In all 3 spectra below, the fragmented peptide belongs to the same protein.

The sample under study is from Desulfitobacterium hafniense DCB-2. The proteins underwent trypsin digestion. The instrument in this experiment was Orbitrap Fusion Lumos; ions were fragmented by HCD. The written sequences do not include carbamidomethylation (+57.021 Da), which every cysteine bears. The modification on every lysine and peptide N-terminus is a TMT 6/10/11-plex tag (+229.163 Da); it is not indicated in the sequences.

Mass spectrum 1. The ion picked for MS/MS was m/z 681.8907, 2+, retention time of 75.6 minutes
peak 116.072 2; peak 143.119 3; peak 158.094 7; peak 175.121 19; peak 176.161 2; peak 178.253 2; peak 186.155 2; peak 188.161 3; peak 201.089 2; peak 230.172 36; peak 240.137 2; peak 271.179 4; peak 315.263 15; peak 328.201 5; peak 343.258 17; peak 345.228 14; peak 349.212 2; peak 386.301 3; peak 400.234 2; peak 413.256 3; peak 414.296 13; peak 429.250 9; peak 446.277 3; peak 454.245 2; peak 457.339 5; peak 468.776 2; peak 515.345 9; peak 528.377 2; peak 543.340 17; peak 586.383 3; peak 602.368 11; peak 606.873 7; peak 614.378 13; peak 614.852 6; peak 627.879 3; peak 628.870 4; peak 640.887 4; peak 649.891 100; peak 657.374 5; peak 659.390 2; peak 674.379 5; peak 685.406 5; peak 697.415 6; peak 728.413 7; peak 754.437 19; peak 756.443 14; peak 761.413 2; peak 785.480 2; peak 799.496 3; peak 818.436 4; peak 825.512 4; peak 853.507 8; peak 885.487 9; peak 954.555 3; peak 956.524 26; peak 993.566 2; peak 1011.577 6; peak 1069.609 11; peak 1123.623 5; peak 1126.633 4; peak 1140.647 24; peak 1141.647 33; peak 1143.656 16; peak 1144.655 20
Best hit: LAEAM[Oxidation]GVTGLR - 0.99
Identified fragments:
  158.094 y1-NH3+
  175.121 y1+
  230.172 intact tag
  271.179 y2-NH3+
  315.263 a1+
  328.201 y3-NH3+
  343.258 b1+
  345.228 y3+
  386.301 a2+
  414.296 b2+
  429.250 y4-NH3+
  446.277 y4+
  515.345 a3+
  543.340 b3+
  586.383 a4+
  602.368 y6+
  614.378 b4+
  649.891 p-CH4SO++
  685.406 y7-CH4SO+
  697.415 b5-CH4SO+
  754.437 b6-CH4SO+
  756.443 y8-CH4SO+
  761.413 b5+
  818.436 b6+
  853.507 b7-CH4SO+
  885.487 y9-CH4SO+
  954.555 b8-CH4SO+
  956.524 y10-CH4SO+
  1011.577 b9-CH4SO+

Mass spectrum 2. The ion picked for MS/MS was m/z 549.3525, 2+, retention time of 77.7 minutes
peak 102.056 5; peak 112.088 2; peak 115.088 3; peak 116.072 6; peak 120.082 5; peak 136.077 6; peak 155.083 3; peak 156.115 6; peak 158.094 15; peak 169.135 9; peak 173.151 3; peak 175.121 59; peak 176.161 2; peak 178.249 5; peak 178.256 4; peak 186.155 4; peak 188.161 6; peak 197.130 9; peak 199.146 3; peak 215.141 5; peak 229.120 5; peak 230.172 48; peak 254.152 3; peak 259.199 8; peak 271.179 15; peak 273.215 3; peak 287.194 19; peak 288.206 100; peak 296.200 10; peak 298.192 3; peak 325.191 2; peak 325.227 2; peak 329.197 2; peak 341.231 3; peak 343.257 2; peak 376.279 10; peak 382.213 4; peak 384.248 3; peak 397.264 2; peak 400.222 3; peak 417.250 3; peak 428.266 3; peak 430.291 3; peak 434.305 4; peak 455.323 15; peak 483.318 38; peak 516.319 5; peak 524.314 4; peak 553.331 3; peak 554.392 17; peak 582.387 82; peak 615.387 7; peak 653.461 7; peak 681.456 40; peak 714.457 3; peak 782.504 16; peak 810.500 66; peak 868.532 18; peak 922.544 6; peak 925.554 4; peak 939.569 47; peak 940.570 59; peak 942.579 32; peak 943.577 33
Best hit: GPVVVEIR - 0.99
Identified fragments:
  102.056 E immonium
  112.088 R-NH3 immonium
  158.094 y1-NH3+
  169.135 int PV-CO
  175.121 y1+
  197.130 int PV
  199.146 int VV
  229.120 int VE
  230.172 intact tag
  259.199 a1+
  271.179 y2-NH3+
  287.194 b1+
  288.206 y2+
  296.200 int PVV
  384.248 b2+
  400.222 y3-NH3+
  417.250 y3+
  455.323 a3+
  483.318 b3+
  516.319 y4+
  524.314 int PVVVE
  554.392 a4+
  582.387 b4+
  615.387 y5+
  653.461 a5+
  681.456 b5+
  714.457 y6+
  782.504 a6+
  810.500 b6+

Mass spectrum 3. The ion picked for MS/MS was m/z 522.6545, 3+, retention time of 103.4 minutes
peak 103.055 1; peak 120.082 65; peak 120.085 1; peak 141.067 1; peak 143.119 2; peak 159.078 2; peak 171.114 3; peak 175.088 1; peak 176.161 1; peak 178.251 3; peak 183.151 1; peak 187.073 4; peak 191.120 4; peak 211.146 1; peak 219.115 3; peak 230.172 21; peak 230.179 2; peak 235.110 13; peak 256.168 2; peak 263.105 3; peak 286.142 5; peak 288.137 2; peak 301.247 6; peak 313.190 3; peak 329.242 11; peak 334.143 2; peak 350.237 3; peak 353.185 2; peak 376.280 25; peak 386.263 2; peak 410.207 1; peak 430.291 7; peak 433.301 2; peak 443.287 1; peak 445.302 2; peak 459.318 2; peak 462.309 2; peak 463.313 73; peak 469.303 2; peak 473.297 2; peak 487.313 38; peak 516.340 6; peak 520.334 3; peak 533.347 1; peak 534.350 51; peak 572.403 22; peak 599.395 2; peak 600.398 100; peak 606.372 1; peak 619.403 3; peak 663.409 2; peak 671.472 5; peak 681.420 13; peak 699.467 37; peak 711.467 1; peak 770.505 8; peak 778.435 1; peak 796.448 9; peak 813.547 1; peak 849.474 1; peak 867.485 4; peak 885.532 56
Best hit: VTGLVADFASK - 0.99
Identified fragments:
  120.082 F immonium
  141.067 int TG-H2O
  143.119 int GL-CO
  159.078 int TG
  171.114 int GL
  187.073 int AD
  191.120 int FA-CO
  219.115 int FA
  230.172 intact tag
  235.110 int DF-CO
  263.105 int DF
  286.142 int VAD
  301.247 a1+
  329.242 b1+
  334.143 int ADF
  376.280 y1+
  430.291 b2+
  445.302 y2-H2O+
  459.318 a3+
  463.313 y2+
  469.303 b3-H2O+
  487.313 b3+
  516.340 y3-H2O+
  534.350 y3+
  572.403 a4+
  600.398 b4+
  663.409 y4-H2O+
  671.472 a5+
  681.420 y4+
  699.467 b5+
  770.505 b6+
  778.435 y5-H2O+
  796.448 y5+
  849.474 y6-H2O+
  867.485 y6+
  885.532 b7+

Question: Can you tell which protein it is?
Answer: Acetolactate synthase (Dhaf_3617, B8FQU7).

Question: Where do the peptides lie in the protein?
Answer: VTGLVADFASK (283-293), LAEAMGVTGLR (503-513), GPVVVEIR (532-539).

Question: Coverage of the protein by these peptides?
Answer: The covered part amounts to 30 of 563 residues (5%).